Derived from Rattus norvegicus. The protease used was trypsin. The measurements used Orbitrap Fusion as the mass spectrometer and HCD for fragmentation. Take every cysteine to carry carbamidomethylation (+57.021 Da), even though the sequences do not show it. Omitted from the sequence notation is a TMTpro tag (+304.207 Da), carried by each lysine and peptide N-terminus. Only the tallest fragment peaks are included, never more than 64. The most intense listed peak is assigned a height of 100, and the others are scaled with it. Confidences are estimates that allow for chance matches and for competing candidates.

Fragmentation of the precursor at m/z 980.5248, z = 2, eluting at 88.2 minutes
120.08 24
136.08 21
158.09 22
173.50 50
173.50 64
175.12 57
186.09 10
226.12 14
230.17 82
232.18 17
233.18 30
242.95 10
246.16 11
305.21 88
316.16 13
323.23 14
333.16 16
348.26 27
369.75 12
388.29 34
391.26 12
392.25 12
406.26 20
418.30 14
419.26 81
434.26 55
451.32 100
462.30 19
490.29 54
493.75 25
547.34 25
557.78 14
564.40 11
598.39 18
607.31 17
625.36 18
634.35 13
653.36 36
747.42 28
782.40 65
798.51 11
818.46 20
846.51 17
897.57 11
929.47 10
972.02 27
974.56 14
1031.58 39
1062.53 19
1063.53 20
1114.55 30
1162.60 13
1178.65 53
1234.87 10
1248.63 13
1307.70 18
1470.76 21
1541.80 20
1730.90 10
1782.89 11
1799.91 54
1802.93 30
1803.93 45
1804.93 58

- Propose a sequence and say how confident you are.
  NAYEFGQVLSTISAR (prob. 0.99)

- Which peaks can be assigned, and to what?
  175.12 = y1; 246.16 = y2; 634.35 = y6; 846.51 = y8; 974.56 = y9; 1031.58 = y10; 1178.65 = y11; 1307.70 = y12; 1470.76 = y13; 1541.80 = y14; 419.26 = b1; 490.29 = b2; 653.36 = b3; 782.40 = b4; 929.47 = b5; 1114.55 = b7; 158.09 = y1-NH3; 316.16 = y3-NH3; 391.26 = a1; 462.30 = a2; 625.36 = a3; 972.02 = prec-NH3²⁺; 333.16 = internal FGQ; 120.08 = imm F; 136.08 = imm Y; 305.21 = tag ion

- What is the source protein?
  Sperm-associated antigen 1 (Spag1, Q5U2X2), residues 772 to 786.

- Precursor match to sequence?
  Using the theoretical m/z of 980.5266, one obtains an error of -1.8 ppm.

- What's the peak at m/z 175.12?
  m/z 175.12 is identified as y1, representing the last residue (R), charge 1+.